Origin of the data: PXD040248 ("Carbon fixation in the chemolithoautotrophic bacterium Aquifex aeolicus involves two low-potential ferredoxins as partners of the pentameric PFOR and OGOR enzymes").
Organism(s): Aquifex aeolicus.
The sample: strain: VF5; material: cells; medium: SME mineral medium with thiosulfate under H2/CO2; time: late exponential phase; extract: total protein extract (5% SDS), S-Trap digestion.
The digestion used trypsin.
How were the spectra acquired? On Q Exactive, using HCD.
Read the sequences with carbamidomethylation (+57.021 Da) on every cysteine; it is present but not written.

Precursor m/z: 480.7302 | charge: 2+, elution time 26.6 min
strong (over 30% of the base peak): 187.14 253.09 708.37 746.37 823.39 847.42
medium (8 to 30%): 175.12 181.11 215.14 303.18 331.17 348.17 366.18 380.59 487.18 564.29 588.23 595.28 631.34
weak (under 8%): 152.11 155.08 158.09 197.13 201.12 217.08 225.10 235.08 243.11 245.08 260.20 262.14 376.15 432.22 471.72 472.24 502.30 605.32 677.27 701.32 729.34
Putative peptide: HDLYEGAR
Confidence: 99%
Other possibilities: none close
Modifications: none
Formula: C41H61N13O14
Calculated mass: 959.4461 Da
Intensity explained: 48%
Cleavages seen: 6 of 7
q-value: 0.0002
Protein's organism: Aquifex aeolicus
Observed mass: 959.446 Da
Specificity: one end was not made by the enzyme
Ion assignments: 158.09 y1-NH3 | 175.12 y1 | 225.10 a2 | 235.08 b2-H2O | 253.09 b2 | 303.18 y3 | 348.17 b3-H2O | 366.18 b3 | 432.22 y4 | 471.72 prec-H2O 2+ | 595.28 y5 | 708.37 y6 | 823.39 y7